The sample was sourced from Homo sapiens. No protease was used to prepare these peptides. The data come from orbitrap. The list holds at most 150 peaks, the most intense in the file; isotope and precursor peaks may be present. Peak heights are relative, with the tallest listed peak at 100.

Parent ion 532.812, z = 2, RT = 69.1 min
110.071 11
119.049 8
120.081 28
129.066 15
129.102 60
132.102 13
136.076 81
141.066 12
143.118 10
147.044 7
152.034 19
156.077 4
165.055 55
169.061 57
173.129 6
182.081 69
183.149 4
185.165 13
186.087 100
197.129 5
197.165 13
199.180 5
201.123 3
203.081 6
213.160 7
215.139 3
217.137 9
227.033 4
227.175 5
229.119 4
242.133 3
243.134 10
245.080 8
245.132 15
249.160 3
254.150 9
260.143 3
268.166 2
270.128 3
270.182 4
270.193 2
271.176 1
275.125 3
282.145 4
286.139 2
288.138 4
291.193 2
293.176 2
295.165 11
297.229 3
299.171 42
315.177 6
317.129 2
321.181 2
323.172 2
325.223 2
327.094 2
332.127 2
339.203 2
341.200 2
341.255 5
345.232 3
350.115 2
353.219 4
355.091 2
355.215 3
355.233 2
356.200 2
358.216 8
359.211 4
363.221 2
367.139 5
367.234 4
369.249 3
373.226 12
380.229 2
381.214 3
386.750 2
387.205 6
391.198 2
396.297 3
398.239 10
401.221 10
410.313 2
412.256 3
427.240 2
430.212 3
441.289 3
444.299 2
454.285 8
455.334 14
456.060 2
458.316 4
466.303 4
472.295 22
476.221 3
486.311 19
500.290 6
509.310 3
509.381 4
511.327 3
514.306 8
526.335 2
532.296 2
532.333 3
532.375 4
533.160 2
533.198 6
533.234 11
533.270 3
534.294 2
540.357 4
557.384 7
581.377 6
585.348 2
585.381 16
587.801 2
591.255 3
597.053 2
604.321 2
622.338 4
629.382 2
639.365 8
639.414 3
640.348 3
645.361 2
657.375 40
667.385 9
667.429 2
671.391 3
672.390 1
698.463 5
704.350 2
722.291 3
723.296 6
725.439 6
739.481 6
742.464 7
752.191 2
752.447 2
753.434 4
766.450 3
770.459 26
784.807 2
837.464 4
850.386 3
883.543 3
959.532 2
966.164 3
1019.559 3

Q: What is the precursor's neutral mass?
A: The value is 1063.609 Da, the product of (m/z − 1.00728) and 2.

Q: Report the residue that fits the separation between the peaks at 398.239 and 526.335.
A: Measured gap 128.096 versus residue mass 128.095: a match to lysine (K).

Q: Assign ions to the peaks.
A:
| m/z | ion |
|---|---|
| 182.081 | y1 |
| 295.165 | y2 |
| 667.385 | y5 |
| 766.450 | y6 |
| 186.087 | b2 |
| 299.171 | b3 |
| 398.239 | b4 |
| 526.335 | b5 |
| 657.375 | b6 |
| 770.459 | b7 |
| 883.543 | b8 |
| 169.061 | b2-NH3 |
| 282.145 | b3-NH3 |
| 380.229 | b4-H2O |
| 381.214 | b4-NH3 |
| 509.310 | b5-NH3 |
| 639.365 | b6-H2O |
| 640.348 | b6-NH3 |
| 752.447 | b7-H2O |
| 753.434 | b7-NH3 |
| 271.176 | a3 |
| 629.382 | a6 |
| 742.464 | a7 |
| 185.165 | internal-LV-CO |
| 199.180 | internal-LL-CO |
| 213.160 | internal-LV |
| 217.137 | internal-ML-CO |
| 227.175 | internal-LL |
| 245.132 | internal-ML |
| 260.143 | internal-KM |
| 341.255 | internal-LVK |
| 358.216 | internal-MLL |
| 359.211 | internal-VKM |
| 373.226 | internal-KML |
| 472.295 | internal-LVKM |
| 486.311 | internal-KMLL |
| 136.076 | imm. Y |

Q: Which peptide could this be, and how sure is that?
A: GQLVKMLLY
Certainty: almost certain
Also possible: none in contention